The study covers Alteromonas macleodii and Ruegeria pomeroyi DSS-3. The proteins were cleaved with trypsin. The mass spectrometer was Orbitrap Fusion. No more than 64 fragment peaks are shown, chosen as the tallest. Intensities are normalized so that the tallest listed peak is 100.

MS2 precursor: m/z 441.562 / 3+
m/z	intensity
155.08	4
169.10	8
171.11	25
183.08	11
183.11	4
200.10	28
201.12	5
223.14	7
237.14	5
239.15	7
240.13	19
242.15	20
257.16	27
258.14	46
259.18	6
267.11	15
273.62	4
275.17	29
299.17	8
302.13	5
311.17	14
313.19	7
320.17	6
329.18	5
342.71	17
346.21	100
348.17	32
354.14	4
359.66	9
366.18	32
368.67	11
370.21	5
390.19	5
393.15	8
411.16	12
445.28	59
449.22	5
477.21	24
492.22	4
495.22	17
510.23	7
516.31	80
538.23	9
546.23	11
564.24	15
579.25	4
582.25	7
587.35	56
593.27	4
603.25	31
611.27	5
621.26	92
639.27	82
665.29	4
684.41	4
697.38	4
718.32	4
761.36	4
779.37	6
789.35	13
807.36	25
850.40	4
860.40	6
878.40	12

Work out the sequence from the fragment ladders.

The precursor has m/z 441.562 and charge 3+, which gives a neutral mass of 1321.664 Da.

In the y series, reading runs from the C-terminus and begins at water plus a proton (19.018):
y2 275.17: +256.15 = maybe K + Q; order not shown
y3 346.21: +71.04 = A
y4 445.28: +99.07 = V
y5 516.31: +71.03 = A
y6 587.35: +71.04 = A
y7 684.41: +97.06 = P
How far from the last y ion to MH+? 638.26 = a gap (residues unknown)

b ladder, starting at 1.007 for a proton, read from the N-terminus:
b? 366.18: +365.17 = a gap (residues unknown)
b? 495.22: +129.04 = E
b? 582.25: +87.03 = S
b? 639.27: +57.02 = G
b? 807.36: +168.09 = maybe A + P; order not shown
b? 878.40: +71.04 = A

Together the steps give [365.17 Da]ESGPAAVA[256.15 Da], with each open stretch written as its mass.

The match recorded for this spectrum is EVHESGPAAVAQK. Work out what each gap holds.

365.17 Da is EVH, whose residues add up to 365.170.
256.15 Da is QK, whose residues add up to 256.154.
Calculated mass 1321.663 Da; observed 1321.664 Da.

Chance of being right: 99%
Peak annotations:
y2 275.17
y3 346.21
y4 445.28
y4++ 223.14
y5 516.31
y6 587.35
y7 684.41
y7++ 342.71
b3 366.18
b4 495.22
b5 582.25
b6 639.27
b7++ 368.67
b8 807.36
b9 878.40
y2-H2O 257.16
y2-NH3 258.14
y3-NH3 329.18
b3-H2O 348.17
b4-H2O 477.21
b5-H2O 564.24
b6-H2O 621.26
b7-H2O 718.32
b7-H2O++ 359.66
b8-H2O 789.35
b9-H2O 860.40
a2 201.12
a8 779.37
a9 850.40
int(GP) 155.08
int(PA) 169.10
int(AV) 171.11
int(AQ) 200.10
int(VH) 237.14
int(PAA) 240.13
int(AAV) 242.15
int(HE) 267.11
int(VAQ) 299.17
int(AAVA) 313.19
int(HES) 354.14
int(AVAQ) 370.21
int(HESG) 411.16